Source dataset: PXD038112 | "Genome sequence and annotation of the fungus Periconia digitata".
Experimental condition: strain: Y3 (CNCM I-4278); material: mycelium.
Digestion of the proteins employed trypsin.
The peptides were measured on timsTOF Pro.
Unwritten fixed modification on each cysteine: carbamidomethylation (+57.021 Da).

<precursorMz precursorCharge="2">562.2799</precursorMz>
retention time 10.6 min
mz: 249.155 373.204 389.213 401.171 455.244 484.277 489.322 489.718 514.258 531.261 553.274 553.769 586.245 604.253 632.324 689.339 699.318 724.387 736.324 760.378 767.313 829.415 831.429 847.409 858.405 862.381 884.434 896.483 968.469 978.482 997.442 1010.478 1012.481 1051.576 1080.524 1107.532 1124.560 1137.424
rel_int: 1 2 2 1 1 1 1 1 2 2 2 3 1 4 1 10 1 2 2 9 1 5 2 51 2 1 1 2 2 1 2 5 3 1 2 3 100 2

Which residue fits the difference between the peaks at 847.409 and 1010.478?
gap=163.069; residue=tyrosine (Y); residue mass=163.063

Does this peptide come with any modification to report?
No, nothing to report.

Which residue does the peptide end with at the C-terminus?
The residue is lysine (K).

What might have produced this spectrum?
1. LYSAGTTGEPK | almost certain

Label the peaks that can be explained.
a2: 249.155
y3: 373.204
y5-NH3: 514.258
precursor-H2O^2+: 553.274
precursor-NH3^2+: 553.769
y6: 632.324
y7: 689.339
y8: 760.378
y9-H2O: 829.415
y9: 847.409
b9-H2O: 862.381
y10: 1010.478

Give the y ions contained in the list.
y3, y6, y7, y8, y9 and y10.

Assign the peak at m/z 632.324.
m/z 632.324 is due to y6, that is, the last 6 residues (TTGEPK), charge 1+.

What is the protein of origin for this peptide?
AMP-dependent synthetase/ligase domain-containing protein (PDIGIT_LOCUS2290, A0A9W4XLB0), residues 204 to 214.

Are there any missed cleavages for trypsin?
Missed sites: 0.